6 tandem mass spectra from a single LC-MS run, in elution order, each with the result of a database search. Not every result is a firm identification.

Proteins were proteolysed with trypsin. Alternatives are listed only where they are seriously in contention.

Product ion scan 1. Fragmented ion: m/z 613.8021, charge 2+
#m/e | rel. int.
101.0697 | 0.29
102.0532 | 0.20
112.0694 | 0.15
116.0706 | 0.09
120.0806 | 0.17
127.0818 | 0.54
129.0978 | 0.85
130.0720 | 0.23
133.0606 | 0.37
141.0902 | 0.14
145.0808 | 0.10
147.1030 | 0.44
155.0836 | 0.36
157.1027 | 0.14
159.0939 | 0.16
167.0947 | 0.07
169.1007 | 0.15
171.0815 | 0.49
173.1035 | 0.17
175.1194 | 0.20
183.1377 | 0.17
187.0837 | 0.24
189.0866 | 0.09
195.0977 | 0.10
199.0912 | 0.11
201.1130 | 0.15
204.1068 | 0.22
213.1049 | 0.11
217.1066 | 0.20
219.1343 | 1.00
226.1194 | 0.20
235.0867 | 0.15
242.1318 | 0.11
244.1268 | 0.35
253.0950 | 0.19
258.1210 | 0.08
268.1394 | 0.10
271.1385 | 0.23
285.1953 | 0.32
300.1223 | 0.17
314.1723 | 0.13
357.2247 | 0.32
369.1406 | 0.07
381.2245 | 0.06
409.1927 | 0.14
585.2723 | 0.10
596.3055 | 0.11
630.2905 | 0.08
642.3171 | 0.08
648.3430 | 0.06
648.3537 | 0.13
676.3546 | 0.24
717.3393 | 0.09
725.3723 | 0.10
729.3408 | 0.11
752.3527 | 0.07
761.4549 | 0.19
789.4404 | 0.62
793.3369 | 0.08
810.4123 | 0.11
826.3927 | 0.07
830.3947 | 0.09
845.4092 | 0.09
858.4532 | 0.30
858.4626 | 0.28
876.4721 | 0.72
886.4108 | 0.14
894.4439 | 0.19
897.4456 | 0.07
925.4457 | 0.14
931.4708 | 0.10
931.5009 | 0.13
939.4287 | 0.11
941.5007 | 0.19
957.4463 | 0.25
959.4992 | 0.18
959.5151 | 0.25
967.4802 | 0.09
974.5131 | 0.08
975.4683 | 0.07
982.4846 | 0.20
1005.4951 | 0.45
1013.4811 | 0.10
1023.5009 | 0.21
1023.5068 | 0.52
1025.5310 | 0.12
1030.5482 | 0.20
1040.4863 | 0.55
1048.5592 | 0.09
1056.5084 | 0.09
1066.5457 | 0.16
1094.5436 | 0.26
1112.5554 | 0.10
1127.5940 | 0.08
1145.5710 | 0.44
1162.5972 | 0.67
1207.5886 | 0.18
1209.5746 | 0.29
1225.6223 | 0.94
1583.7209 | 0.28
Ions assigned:
- y1, 133.0606
- b2-H2O, 235.0867
- b2, 253.0950
- b3, 409.1927
- b6, 676.3546
- b7, 789.4404
- b8-H2O, 858.4626
- b8, 876.4721
- b9-CH4SO, 959.5151
- y9, 974.5131
- b9-H2O, 1005.4951
- b9, 1023.5068
- b10-CH4SO, 1030.5482
- a10, 1066.5457
- b10, 1094.5436
Proposed peptide: HDRPGLLSM(ox)AN
Confidence in the match: almost certain, 99%
Mods: oxidation on M9
Theoretical neutral mass: 1225.5874 Da
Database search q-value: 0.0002
Precursor neutral mass: 1225.590 Da
Peptide ends: one end was not made by the enzyme
Order taken from the database: H1-D2, P4-L6

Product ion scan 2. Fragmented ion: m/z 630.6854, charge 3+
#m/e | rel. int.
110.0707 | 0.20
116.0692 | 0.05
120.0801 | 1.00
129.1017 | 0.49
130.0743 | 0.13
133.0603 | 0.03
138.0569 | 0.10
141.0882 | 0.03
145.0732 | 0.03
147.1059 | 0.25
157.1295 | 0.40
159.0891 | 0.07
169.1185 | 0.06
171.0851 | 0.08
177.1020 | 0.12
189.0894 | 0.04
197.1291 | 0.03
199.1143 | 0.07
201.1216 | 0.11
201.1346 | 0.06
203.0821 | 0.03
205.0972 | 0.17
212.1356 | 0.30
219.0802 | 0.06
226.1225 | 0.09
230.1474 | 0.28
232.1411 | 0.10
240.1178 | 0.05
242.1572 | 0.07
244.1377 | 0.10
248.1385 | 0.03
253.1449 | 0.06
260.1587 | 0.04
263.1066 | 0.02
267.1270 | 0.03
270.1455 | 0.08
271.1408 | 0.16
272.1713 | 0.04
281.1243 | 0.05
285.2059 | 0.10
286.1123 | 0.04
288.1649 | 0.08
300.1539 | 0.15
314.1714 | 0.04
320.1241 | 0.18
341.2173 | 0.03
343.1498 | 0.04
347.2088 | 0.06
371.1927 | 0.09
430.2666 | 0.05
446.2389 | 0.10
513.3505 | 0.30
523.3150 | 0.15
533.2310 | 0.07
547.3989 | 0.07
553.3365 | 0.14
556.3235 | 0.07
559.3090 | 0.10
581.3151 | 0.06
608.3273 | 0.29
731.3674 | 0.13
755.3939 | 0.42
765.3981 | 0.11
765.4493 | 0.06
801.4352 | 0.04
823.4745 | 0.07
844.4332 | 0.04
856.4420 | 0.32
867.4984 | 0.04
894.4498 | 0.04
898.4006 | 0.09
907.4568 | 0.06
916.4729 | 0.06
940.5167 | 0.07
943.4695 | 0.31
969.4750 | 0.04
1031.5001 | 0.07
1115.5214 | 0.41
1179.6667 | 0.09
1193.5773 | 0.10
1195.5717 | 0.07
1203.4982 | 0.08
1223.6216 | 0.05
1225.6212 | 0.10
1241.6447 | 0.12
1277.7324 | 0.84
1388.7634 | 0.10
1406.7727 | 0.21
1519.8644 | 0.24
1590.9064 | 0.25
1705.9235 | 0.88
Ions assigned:
- b3, 300.1539
- internal-AIE, 314.1714
- b4, 371.1927
- y4, 513.3505
- b11++, 581.3151
- y11, 1277.7324
- y12-H2O, 1388.7634
- y12, 1406.7727
- y13, 1519.8644
- y14, 1590.9064
- y15, 1705.9235
Proposed peptide: AIDAIEPPTRPTDKPLR
Confidence in the match: about even, 50%
Precursor neutral mass: 1889.034 Da

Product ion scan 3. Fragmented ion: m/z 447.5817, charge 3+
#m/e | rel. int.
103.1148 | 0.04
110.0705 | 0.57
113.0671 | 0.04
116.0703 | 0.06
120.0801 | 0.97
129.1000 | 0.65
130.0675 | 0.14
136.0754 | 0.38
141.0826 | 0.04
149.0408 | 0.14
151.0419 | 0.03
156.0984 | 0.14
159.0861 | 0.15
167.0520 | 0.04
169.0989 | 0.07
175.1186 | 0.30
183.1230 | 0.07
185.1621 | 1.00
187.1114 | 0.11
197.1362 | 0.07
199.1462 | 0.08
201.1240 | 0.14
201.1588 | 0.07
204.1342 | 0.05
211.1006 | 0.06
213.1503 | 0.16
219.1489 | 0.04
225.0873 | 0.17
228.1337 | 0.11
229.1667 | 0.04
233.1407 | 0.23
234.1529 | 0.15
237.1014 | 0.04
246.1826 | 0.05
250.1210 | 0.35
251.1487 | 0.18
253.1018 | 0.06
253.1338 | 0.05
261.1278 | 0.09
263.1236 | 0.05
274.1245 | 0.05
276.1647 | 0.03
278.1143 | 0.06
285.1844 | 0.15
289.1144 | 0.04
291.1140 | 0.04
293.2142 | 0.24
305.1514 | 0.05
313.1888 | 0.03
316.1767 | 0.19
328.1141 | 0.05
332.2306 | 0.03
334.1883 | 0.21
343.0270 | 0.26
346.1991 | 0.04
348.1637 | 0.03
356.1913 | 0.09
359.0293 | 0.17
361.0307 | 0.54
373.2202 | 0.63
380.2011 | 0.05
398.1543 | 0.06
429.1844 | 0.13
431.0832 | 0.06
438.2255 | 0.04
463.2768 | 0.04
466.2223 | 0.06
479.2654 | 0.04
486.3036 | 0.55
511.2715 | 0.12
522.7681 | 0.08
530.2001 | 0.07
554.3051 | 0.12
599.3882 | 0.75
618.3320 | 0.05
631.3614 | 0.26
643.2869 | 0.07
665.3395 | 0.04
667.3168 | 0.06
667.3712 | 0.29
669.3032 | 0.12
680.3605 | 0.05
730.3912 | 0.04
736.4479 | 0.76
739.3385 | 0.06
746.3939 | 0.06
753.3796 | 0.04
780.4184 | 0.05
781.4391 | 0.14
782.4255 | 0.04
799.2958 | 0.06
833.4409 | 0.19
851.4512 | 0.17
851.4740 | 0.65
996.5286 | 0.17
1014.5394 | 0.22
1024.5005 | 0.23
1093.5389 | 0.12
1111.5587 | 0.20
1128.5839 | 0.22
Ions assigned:
- imm H, 110.0705
- imm Y, 136.0754
- y1, 175.1186
- a2, 185.1621
- y3++, 187.1114
- y2, 276.1647
- y3-NH3, 356.1913
- y3, 373.2202
- internal-N(deam)HLL, 479.2654
- y4, 486.3036
- internal-NYN(deam)H, 530.2001
- y5, 599.3882
- y6, 736.4479
- y7, 851.4740
- y8-H2O, 996.5286
- y8, 1014.5394
- y9-NH3, 1111.5587
- y9, 1128.5839
Proposed peptide: VINYN(deam)HLLPTR
Confidence in the match: almost certain, 99%
Mods: deamidation on N5
Theoretical neutral mass: 1339.7248 Da
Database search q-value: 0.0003
Precursor neutral mass: 1339.723 Da
Order taken from the database: V1-I2

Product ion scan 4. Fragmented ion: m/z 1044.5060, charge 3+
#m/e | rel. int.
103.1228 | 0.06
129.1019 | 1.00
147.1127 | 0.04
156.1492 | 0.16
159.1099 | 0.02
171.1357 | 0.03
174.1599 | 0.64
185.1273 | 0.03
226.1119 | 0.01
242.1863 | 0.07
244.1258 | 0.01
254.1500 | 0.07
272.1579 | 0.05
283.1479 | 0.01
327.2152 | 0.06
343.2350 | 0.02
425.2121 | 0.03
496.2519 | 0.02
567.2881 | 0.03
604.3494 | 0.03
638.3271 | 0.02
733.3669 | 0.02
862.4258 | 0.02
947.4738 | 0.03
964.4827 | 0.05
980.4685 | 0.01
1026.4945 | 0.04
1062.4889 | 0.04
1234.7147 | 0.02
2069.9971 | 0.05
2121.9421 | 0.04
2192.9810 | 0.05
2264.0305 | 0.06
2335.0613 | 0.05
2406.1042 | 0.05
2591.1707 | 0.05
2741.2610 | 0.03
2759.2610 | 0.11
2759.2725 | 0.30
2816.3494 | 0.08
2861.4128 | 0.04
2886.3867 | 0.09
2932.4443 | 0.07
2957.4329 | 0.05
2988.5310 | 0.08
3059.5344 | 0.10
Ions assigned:
- y1-H2O, 129.1019
- y1, 147.1127
- b2, 185.1273
- b3-H2O, 254.1500
- b3, 272.1579
- y6, 733.3669
- y7, 862.4258
- y9, 1062.4889
- y22, 2121.9421
- y23, 2192.9810
- y24, 2264.0305
- y25, 2335.0613
- y26, 2406.1042
- y29, 2591.1707
- y31-H2O, 2741.2610
- y31, 2759.2610
Proposed peptide: LASVPAGGAAAAAGSSGAAAASEEAAAEEKEEEAK isolated at M+2
Confidence in the match: highly likely, 90%
Mods: none
Theoretical neutral mass: 3128.4746 Da
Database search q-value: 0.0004
Precursor neutral mass: 3130.496 Da (M+2 peak)
Order taken from the database: L1-A2, P5-A6, G7-A9, G14-A26, A27-E28, K30-A34

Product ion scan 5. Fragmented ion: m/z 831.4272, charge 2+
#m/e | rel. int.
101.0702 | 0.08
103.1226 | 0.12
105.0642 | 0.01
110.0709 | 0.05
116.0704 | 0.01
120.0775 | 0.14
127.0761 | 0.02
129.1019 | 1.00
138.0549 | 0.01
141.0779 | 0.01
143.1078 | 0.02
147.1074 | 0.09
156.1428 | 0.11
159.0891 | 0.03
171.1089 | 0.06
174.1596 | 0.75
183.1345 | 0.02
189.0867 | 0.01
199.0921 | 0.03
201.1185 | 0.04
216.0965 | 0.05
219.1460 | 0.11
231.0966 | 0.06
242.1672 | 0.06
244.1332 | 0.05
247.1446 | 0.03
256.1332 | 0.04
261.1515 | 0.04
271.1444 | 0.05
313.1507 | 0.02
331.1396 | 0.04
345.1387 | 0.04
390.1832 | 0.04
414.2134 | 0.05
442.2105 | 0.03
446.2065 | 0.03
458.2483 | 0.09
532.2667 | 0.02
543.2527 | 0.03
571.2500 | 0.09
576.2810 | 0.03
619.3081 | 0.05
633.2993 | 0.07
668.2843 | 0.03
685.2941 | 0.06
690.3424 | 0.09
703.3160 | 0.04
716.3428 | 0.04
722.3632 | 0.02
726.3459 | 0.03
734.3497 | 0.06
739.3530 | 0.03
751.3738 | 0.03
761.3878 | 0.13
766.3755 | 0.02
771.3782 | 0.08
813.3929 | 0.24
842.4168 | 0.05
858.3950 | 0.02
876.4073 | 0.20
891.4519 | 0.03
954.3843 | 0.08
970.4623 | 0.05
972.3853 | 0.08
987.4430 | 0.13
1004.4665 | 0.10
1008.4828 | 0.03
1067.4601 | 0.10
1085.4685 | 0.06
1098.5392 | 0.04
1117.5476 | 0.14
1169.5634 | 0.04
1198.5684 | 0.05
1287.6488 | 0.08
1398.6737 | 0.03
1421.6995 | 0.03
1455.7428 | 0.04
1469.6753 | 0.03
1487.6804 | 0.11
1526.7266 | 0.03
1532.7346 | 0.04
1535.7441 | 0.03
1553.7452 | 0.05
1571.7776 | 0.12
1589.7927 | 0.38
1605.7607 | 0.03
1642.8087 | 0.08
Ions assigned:
- imm Q, 101.0702
- y1-H2O, 129.1019
- a2, 219.1460
- b2, 247.1446
- b4-H2O, 414.2134
- y5, 532.2667
- y6, 619.3081
- y7, 690.3424
- y8, 761.3878
- y9-H2O, 858.3950
- y9, 876.4073
- y10-NH3, 987.4430
- y10, 1004.4665
- y11, 1117.5476
- y13, 1287.6488
- y14-NH3, 1398.6737
Proposed peptide: FVQGLLQN(deam)AASNAEAK
Confidence in the match: almost certain, 99%
Mods: deamidation on N8
Theoretical neutral mass: 1660.8420 Da
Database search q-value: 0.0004
Precursor neutral mass: 1660.840 Da
Order taken from the database: F1-V2, G4-L5, N12-K16

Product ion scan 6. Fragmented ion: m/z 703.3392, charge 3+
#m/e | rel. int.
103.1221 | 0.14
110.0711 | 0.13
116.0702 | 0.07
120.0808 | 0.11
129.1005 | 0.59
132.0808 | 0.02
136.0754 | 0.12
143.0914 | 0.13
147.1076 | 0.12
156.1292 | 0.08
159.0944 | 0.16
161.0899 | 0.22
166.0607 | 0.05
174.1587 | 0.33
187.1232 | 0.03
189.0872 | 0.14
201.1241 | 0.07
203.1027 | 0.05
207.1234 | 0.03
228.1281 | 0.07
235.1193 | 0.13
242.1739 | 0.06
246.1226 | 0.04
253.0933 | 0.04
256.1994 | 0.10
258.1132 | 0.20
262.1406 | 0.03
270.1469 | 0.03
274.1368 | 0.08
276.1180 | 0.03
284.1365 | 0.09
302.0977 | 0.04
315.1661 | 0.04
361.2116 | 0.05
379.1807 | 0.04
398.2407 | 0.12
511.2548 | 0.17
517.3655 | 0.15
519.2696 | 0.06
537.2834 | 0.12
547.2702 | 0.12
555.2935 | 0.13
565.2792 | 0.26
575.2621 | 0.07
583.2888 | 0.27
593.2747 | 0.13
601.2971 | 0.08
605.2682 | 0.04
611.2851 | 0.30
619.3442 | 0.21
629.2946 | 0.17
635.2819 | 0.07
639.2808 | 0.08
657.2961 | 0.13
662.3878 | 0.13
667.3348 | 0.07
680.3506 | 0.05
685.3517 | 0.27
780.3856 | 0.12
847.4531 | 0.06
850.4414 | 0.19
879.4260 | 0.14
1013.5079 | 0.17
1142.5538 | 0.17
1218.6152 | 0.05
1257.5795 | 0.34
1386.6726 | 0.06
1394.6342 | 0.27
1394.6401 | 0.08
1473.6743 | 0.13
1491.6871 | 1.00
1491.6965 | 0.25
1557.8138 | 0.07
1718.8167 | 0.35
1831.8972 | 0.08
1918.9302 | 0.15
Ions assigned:
- imm H, 110.0711
- imm Y, 136.0754
- a2, 161.0899
- b2, 189.0872
- b3, 276.1180
- internal-SLGG, 315.1661
- b12++, 629.2946
- y6, 662.3878
- b9, 850.4414
- y9, 1013.5079
- y10, 1142.5538
- b12, 1257.5795
- y12, 1394.6342
- y13-H2O, 1473.6743
- y13, 1491.6871
- y16, 1718.8167
- y17, 1831.8972
- y18, 1918.9302
Proposed peptide: TSSLGGIPHDEYGMTSLSVR isolated at M+1
Confidence in the match: almost certain, 99%
Mods: none
Theoretical neutral mass: 2106.0052 Da
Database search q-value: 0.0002
Precursor neutral mass: 2106.996 Da (M+1 peak)
Order taken from the database: T1-S2, G5-I7, G13-M14, T15-R20